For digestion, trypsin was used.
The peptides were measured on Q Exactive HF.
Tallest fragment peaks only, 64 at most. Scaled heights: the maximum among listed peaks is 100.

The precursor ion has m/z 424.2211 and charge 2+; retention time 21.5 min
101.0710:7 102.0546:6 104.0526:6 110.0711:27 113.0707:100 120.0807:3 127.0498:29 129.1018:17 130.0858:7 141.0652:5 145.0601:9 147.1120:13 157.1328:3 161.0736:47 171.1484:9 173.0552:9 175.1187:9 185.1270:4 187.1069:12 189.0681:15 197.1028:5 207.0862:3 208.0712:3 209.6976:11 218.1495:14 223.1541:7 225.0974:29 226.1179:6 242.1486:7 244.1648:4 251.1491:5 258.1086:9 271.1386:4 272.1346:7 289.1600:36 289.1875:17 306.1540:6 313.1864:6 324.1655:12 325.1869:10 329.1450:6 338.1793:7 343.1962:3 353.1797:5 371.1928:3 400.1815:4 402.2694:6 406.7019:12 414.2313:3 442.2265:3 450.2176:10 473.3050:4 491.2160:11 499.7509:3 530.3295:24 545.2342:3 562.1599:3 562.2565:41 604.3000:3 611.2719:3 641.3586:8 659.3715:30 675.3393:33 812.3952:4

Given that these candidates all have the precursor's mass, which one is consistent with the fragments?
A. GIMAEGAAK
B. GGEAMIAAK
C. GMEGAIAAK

C = GMEGAIAAK.

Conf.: very high
Peak assignments: 102.05 [Imm-E], 104.05 [Imm-M], 129.10 [y1-H2O+], 130.09 [y1-NH3+], 147.11 [y1+], 161.07 [a2+], 189.07 [b2+], 218.15 [y2+], 242.15 [int(GAI)], 258.11 [int(EGA)], 289.19 [y3+], 313.19 [int(GAIA)], 402.27 [y4+], 473.31 [y5+], 530.33 [y6+], 641.36 [y7-H2O+], 659.37 [y7+]
Probable co-eluting peptide: GDVVSHIASDNR, charge 3, m/z 423.88; its peaks: 173.06 [b2+], 175.12 [y1+], 289.16 [y2+], 371.19 [b4+], 491.22 [y4+], 562.26 [y5+], 675.34 [y6+], 812.40 [y7+]